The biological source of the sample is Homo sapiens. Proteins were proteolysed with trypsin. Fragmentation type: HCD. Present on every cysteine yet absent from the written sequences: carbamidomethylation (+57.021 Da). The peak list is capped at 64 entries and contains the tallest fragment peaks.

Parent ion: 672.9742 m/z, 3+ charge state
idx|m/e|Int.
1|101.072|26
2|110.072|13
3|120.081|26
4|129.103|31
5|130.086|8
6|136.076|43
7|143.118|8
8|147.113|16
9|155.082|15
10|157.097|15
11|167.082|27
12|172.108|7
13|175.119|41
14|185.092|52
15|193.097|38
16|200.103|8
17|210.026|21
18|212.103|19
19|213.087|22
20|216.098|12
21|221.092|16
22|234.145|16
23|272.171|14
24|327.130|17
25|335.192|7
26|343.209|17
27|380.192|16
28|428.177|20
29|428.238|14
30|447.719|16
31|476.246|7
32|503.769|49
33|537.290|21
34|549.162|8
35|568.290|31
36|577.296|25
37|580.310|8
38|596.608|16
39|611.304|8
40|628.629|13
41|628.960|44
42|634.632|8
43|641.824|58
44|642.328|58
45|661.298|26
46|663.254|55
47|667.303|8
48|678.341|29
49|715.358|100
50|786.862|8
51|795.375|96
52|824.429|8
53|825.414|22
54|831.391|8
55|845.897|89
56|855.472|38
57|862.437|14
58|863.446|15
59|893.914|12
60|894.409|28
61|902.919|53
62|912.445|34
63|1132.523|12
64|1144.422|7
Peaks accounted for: 175.119 is y1, 537.290 is y5, 503.769 is y9++, 568.290 is y10++, 641.824 is y11++, 715.358 is y12++, 795.375 is y13++, 845.897 is y14++, 902.919 is y15++, 634.632 is y16+++, 213.087 is b2, 327.130 is b3, 428.177 is b4, 786.862 is y13-NH3++, 893.914 is y15-H2O++, 894.409 is y15-NH3++, 185.092 is a2, 667.303 is prec-NH3+++, 212.103 is internal PN, 216.098 is internal NT, 101.072 is immonium Q, 110.072 is immonium H, 120.081 is immonium F, 642.328 is y11++ isotope
Proposed peptides: {"DPNTCFFEGQQRPHGAR": "99%"}
Formula: C85H125N29O27S
Precursor error: -0.6 ppm
Cleavages seen: 10 of 16
Residues the ladder does not order: G9-R12, P13-A16